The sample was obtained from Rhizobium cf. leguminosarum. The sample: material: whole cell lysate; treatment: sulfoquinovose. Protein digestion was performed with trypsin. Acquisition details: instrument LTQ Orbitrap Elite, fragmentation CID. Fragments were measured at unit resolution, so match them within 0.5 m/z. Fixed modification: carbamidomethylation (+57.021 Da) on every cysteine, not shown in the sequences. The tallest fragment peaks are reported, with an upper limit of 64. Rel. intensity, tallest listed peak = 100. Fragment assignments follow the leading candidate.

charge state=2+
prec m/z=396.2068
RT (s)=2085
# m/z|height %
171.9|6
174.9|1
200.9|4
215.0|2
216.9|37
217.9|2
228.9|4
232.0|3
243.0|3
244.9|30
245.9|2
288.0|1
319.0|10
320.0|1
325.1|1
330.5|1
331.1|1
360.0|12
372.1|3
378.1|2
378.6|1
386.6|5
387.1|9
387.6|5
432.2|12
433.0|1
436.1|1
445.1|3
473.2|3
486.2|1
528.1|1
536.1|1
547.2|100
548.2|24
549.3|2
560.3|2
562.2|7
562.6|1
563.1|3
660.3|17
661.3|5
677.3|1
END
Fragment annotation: 232.0 = y2; 319.0 = y3; 432.2 = y4; 547.2 = y5; 660.3 = y6; 244.9 = b2; 360.0 = b3; 473.2 = b4; 215.0 = y2-NH3; 216.9 = a2 or y4++; 387.1 = precursor-H2O++; 433.0 = y4 iso1; 548.2 = y5 iso1; 661.3 = y6 iso1
Possible identities:
* MLDLSGR [98%]
Monoisotopic mass: 790.4007 Da
Backbone bonds with an ion: 5 of 6
Observed mass: 790.399 Da